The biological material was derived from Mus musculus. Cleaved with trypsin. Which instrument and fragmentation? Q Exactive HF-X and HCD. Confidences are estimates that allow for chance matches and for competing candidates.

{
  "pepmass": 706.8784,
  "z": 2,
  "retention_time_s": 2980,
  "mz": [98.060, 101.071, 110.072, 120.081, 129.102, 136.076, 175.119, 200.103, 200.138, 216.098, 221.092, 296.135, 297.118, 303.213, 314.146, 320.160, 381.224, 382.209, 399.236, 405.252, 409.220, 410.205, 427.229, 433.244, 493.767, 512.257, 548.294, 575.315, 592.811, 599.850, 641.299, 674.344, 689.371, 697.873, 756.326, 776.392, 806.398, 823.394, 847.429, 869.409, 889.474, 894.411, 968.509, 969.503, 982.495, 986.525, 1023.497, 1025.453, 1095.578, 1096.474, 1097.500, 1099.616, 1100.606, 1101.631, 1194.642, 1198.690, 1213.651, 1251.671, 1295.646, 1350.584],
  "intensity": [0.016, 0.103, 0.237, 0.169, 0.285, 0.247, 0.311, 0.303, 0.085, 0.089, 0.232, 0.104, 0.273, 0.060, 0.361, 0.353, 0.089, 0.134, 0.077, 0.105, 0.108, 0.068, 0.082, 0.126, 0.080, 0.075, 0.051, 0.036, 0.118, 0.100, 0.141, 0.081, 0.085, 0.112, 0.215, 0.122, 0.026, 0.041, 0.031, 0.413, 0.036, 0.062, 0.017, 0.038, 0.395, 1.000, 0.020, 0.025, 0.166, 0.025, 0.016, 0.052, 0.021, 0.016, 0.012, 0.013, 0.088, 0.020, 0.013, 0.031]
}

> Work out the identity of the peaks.
175.119 y(1) +R, 575.315 y(5), 776.392 y(7) +SN, 889.474 y(8) +L, 986.525 y(9) +P, 493.767 y(9)(2+), 1099.616 y(10) +I, 1213.651 y(11) +N, 200.103 b(2) +QA, 314.146 b(3) +N, 427.229 b(4) +I, 968.509 y(9)-18, 969.503 y(9)-17, 296.135 b(3)-18, 297.118 b(3)-17, 409.220 b(4)-18, 410.205 b(4)-17, 101.071 a(1), 399.236 a(4), 697.873 p-18(2+)

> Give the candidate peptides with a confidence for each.
QANIPLSNGLETR (confident, 99%)
Probably mixed in: YGVIILDEAHER/2 at m/z 707.87, with 221.092 b(2), 320.160 b(3), 433.244 b(4), 512.257 y(4), 641.299 y(5), 756.326 y(6), 869.409 y(7), 982.495 y(8), 1095.578 y(9), 1194.642 y(10), 1251.671 y(11)